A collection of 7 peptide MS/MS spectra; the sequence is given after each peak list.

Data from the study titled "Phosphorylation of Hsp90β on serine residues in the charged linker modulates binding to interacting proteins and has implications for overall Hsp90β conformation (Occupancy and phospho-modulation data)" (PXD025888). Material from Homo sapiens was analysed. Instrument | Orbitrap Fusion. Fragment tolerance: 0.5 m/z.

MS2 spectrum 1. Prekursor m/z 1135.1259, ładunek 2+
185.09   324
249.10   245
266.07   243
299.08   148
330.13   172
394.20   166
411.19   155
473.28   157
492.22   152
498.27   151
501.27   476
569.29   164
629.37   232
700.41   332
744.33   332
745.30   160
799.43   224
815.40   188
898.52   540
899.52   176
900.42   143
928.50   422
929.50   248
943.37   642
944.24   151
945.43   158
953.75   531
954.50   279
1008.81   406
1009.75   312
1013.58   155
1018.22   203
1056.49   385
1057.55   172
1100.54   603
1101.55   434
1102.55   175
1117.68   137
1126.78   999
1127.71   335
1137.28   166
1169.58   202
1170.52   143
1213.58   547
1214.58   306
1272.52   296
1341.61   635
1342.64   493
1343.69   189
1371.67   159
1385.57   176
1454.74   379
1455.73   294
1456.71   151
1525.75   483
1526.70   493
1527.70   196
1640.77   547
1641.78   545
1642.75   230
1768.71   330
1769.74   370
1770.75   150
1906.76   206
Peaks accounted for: 185.09 [y_1 +R(+10)], 411.19 [y_3 +LL], 498.27 [y_4 +S], 569.29 [y_5 +A], 700.41 [y_6 +M], 799.43 [y_7 +V], 898.52 [y_8 +V], 1013.58 [y_9 +D], 1100.54 [y_10 +S], 1213.58 [y_11 +I], 1341.61 [y_12 +Q], 1454.74 [y_13 +L], 1525.75 [y_14 +A], 1640.77 [y_15 +D], 1768.71 [y_16 +Q], 953.75 [y_17++ +H], 501.27 [b_4], 629.37 [b_5 +Q], 744.33 [b_6 +D], 815.40 [b_7 +A], 928.50 [b_8 +L], 1056.49 [b_9 +Q], 1169.58 [b_10 +I], 1371.67 [b_12 +SD], 394.20 [y_3-NH3], 473.28 [a_4], 745.30 [b_6 isotope], 899.52 [y_8 isotope], 929.50 [b_8 isotope], 1057.55 [b_9 isotope], 1101.55 [y_10 isotope], 1170.52 [b_10 isotope], 1214.58 [y_11 isotope], 1342.64 [y_12 isotope], 1455.73 [y_13 isotope], 1526.70 [y_14 isotope], 1641.78 [y_15 isotope], 1769.74 [y_16 isotope]
Best hit: K(+8)VQHQDALQISDVVMASLLR(+10) (near certain)
Mods: a heavy SILAC label on K1 and a heavy SILAC label on R20 | Chemical formula: C85[13C]12H167N23[15N]6O30S | Theoretical neutral mass: 2268.2379 Da | From protein: Importin subunit beta-1 (KPNB1, Q14974) | Species: Homo sapiens | Precursor neutral mass: 2268.237 Da | Order not fixed by the main ion series: K1-Q3

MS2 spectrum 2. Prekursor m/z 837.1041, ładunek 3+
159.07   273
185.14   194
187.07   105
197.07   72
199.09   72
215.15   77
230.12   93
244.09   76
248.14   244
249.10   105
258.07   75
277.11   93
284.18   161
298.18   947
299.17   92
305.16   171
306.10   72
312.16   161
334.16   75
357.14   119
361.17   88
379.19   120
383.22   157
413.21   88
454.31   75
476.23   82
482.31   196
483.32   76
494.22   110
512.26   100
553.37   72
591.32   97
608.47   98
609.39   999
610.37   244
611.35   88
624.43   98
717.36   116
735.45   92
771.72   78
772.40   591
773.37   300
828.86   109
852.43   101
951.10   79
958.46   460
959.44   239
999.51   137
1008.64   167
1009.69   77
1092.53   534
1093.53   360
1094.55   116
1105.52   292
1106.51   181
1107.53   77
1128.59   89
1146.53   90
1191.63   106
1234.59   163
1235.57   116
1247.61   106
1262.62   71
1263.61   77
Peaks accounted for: 185.14 [y_1 +R(+10)], 298.18 [y_2 +L], 413.21 [y_3 +D], 512.26 [y_4 +V], 609.39 [y_5 +P], 305.16 [y_5++], 772.40 [y_6 +Y], 958.46 [y_7 +W], 1105.52 [y_8 +F], 553.37 [y_8++], 1234.59 [y_9 +E], 1008.64 [y_15++], 379.19 [b_3 +EK(+8)L], 494.22 [b_4 +D], 312.16 [b_5++ +Q], 735.45 [b_6 +L], 1128.59 [b_9 +K(+8)QE], 951.10 [b_14++], 591.32 [y_5-H2O], 361.17 [b_3-H2O], 476.23 [b_4-H2O], 717.36 [b_6-H2O], 999.51 [b_8 or b_15++], 159.07 [Imm-W], 610.37 [y_5 isotope], 773.37 [y_6 isotope], 959.44 [y_7 isotope], 1235.57 [y_9 isotope]
Best hit: EK(+8)LDQLK(+8)QEFEFWYPVDLR(+10) (near certain)
Mods: a heavy SILAC label on K2, a heavy SILAC label on K7 and a heavy SILAC label on R19 | Chemical formula: C99[13C]18H171N19[15N]8O33 | Theoretical neutral mass: 2508.2899 Da | From protein: Leucine--tRNA ligase, cytoplasmic (LARS1, Q9P2J5) | Species: Homo sapiens | Precursor neutral mass: 2508.290 Da | Order not fixed by the main ion series: E1-L3, K7-E9

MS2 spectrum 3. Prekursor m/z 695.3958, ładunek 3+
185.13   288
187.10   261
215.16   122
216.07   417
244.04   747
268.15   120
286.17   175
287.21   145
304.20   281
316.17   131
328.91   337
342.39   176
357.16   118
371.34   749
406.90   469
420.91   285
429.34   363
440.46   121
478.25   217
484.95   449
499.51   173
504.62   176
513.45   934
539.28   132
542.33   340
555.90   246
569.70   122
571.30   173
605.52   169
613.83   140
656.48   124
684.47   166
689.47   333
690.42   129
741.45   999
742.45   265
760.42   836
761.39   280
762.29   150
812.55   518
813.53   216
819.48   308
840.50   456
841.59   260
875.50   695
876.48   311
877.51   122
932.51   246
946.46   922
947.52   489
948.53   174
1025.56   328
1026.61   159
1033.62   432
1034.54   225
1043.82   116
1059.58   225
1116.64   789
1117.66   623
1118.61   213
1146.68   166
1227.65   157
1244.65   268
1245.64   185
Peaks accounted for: 185.13 [y_1 +R(+10)], 316.17 [y_2 +M], 429.34 [y_3 +L], 215.16 [y_3++], 542.33 [y_4 +I], 760.42 [y_6 +AF], 875.50 [y_7 +D], 946.46 [y_8 +A], 1059.58 [y_9 +L], 1116.64 [y_10 +G], 1244.65 [y_11 +Q], 304.20 [b_2 +HR(+10)], 571.30 [b_5 +PIG], 684.47 [b_6 +I], 741.45 [b_7 +G], 371.34 [b_7++], 840.50 [b_8 +V], 420.91 [b_8++], 484.95 [b_9++ +Q], 1025.56 [b_10 +G], 513.45 [b_10++], 569.70 [b_11++ +L], 605.52 [b_12++ +A], 1227.65 [y_11-NH3], 613.83 [y_11-H2O++], 819.48 [b_16-H2O++], 286.17 [b_2-H2O or b_5++], 761.39 [y_6 isotope], 841.59 [b_8 isotope], 876.48 [y_7 isotope], 947.52 [y_8 isotope], 1026.61 [b_10 isotope], 1117.66 [y_10 isotope], 1245.64 [y_11 isotope]
Best hit: HR(+10)PIGIGVQGLADAFILMR(+10) (near certain)
Mods: a heavy SILAC label on R2 and a heavy SILAC label on R19 | Chemical formula: C81[13C]12H154N20[15N]8O23S | Theoretical neutral mass: 2083.1628 Da | From protein: Ribonucleoside-diphosphate reductase large subunit (RRM1, P23921) | Species: Homo sapiens | Precursor neutral mass: 2083.166 Da | Order not fixed by the main ion series: H1-R2, P3-G5, A14-F15

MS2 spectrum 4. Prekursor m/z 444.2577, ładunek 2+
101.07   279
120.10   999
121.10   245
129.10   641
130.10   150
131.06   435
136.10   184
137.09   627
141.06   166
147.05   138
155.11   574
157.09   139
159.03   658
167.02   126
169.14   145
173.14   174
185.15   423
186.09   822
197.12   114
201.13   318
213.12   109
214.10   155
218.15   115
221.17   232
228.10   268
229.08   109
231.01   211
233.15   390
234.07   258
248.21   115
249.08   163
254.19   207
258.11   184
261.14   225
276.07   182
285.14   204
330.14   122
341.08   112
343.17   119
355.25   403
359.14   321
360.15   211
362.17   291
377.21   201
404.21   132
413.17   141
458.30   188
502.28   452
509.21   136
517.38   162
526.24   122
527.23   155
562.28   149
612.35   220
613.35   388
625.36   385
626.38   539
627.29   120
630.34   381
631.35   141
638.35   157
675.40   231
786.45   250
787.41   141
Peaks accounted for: 155.11 [y_1 +K(+8)], 254.19 [y_2 +V], 355.25 [y_3 +T], 502.28 [y_4 +F], 630.34 [y_5 +Q], 786.45 [y_7 +GV], 159.03 [b_2 +TG], 258.11 [b_3 +V], 137.09 [y_1-H2O], 612.35 [y_5-H2O], 141.06 [b_2-H2O], 131.06 [a_2], 120.10 [Imm-F], 631.35 [y_5 isotope], 787.41 [y_7 isotope]
Best hit: TGVQFTVK(+8) (near certain)
Mods: a heavy SILAC label on K8 | Chemical formula: C34[13C]6H66N8[15N]2O12 | Theoretical neutral mass: 886.5004 Da | From protein: Signal transducer and activator of transcription 1-alpha/beta (STAT1, P42224) | Species: Homo sapiens | Precursor neutral mass: 886.501 Da | Order not fixed by the main ion series: none

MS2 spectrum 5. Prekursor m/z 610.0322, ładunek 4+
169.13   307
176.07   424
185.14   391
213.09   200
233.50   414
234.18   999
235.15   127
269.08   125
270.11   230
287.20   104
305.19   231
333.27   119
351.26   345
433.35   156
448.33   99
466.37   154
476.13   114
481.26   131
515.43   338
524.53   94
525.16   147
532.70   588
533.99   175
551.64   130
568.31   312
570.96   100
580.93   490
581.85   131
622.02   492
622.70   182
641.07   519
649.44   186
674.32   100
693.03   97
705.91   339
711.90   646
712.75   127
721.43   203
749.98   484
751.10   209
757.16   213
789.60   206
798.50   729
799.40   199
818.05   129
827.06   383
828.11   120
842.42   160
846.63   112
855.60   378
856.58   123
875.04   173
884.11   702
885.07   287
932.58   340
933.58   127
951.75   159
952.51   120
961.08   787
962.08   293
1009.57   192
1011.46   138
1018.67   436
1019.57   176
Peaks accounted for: 185.14 [y_1 +R(+10)], 351.26 [y_2 +R(+10)], 466.37 [y_3 +D], 515.43 [y_9++], 580.93 [y_10++ +M], 649.44 [y_11++ +H], 693.03 [y_12++ +S], 721.43 [y_13++ +G], 749.98 [y_14++ +G], 798.50 [y_15++ +P], 532.70 [y_15+++], 827.06 [y_16++ +G], 855.60 [y_17++ +G], 884.11 [y_18++ +G], 932.58 [y_19++ +P], 622.02 [y_19+++], 961.08 [y_20++ +G], 641.07 [y_20+++], 1018.67 [y_21++ +D], 711.90 [y_22+++ +P], 169.13 [b_2 +AP], 305.19 [b_3 +K(+8)], 842.42 [b_10], 570.96 [b_14++], 333.27 [y_2-H2O], 1011.46 [y_9-H2O], 818.05 [y_16-H2O++], 875.04 [y_18-H2O++], 1009.57 [y_21-H2O++], 287.20 [b_3-H2O], 789.60 [y_24+++ or y_15-H2O++]
Best hit: APK(+8)PDGPGGGPGGSHMGGNYGDDR(+10)R(+10) (near certain)
Mods: a heavy SILAC label on K3, a heavy SILAC label on R24 and a heavy SILAC label on R25 | Chemical formula: C80[13C]18H149N25[15N]10O35S | Theoretical neutral mass: 2436.0983 Da | From protein: RNA-binding protein FUS (FUS, P35637) | Species: Homo sapiens | Precursor neutral mass: 2436.100 Da | Order not fixed by the main ion series: A1-P2, G17-D22

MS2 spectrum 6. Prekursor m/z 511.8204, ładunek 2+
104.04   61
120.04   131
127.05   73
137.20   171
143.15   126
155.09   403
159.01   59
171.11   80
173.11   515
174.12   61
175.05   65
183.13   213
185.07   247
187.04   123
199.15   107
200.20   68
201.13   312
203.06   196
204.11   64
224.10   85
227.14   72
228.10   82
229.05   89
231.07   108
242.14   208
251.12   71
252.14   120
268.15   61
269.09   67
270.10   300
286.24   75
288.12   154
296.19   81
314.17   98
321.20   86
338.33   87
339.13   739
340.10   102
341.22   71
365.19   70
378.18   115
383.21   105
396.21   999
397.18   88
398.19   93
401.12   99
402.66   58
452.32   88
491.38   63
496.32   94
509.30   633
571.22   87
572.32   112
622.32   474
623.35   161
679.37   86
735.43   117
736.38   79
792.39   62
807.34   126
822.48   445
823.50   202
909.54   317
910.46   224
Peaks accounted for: 155.09 [y_1 +K(+8)], 242.14 [y_2 +S], 339.13 [y_3 +P], 396.21 [y_4 +G], 509.30 [y_5 +I], 622.32 [y_6 +I], 735.43 [y_7 +L], 822.48 [y_8 +S], 909.54 [y_9 +S], 201.13 [b_2 +LS], 288.12 [b_3 +S], 401.12 [b_4 +L], 224.10 [y_2-H2O], 321.20 [y_3-H2O], 378.18 [y_4-H2O], 491.38 [y_5-H2O], 183.13 [b_2-H2O], 270.10 [b_3-H2O], 383.21 [b_4-H2O], 496.32 [b_5-H2O], 173.11 [a_2], 397.18 [y_4 isotope], 623.35 [y_6 isotope], 823.50 [y_8 isotope], 910.46 [y_9 isotope]
Best hit: LSSLIIGPSK(+8) (near certain)
Mods: a heavy SILAC label on K10 | Chemical formula: C40[13C]6H83N9[15N]2O14 | Theoretical neutral mass: 1021.6263 Da | From protein: La-related protein 4B (LARP4B, Q92615) | Species: Homo sapiens | Precursor neutral mass: 1021.626 Da | Order not fixed by the main ion series: none

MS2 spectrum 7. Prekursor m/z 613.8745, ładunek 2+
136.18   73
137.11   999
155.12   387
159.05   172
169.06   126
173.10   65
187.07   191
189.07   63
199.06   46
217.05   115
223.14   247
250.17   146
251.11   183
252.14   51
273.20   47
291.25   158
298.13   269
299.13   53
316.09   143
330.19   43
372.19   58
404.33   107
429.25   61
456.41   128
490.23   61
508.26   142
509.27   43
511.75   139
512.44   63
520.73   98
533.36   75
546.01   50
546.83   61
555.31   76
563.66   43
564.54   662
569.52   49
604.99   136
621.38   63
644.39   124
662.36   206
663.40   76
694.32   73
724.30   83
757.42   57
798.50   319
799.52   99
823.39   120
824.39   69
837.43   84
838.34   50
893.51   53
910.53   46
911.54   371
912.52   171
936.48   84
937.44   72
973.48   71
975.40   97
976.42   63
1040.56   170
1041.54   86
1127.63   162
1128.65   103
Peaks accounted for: 155.12 [y_1 +K(+8)], 291.25 [y_2 +K(+8)], 404.33 [y_3 +L], 533.36 [y_4 +E], 662.36 [y_5 +E], 798.50 [y_6 +K(+8)], 911.54 [y_7 +L], 456.41 [y_7++], 1040.56 [y_8 +E], 520.73 [y_8++], 1127.63 [y_9 +S], 564.54 [y_9++], 187.07 [b_2 +VS], 316.09 [b_3 +E], 429.25 [b_4 +L], 694.32 [b_6 +K(+8)E], 823.39 [b_7 +E], 936.48 [b_8 +L], 137.11 [y_1-H2O], 273.20 [y_2-H2O], 644.39 [y_5-H2O], 893.51 [y_7-H2O], 511.75 [y_8-H2O++], 555.31 [y_9-H2O++], 169.06 [b_2-H2O], 298.13 [b_3-H2O], 159.05 [a_2], 604.99 [precursor-H2O++], 663.40 [y_5 isotope], 799.52 [y_6 isotope], 824.39 [b_7 isotope], 912.52 [y_7 isotope], 1041.54 [y_8 isotope], 1128.65 [y_9 isotope]
Best hit: VSELK(+8)EELK(+8)K(+8) (near certain)
Mods: a heavy SILAC label on K5, a heavy SILAC label on K9 and a heavy SILAC label on K10 | Chemical formula: C35[13C]18H95N7[15N]6O18 | Theoretical neutral mass: 1225.7344 Da | From protein: Heterogeneous nuclear ribonucleoprotein U (HNRNPU, Q00839) | Species: Homo sapiens | Precursor neutral mass: 1225.734 Da | Order not fixed by the main ion series: none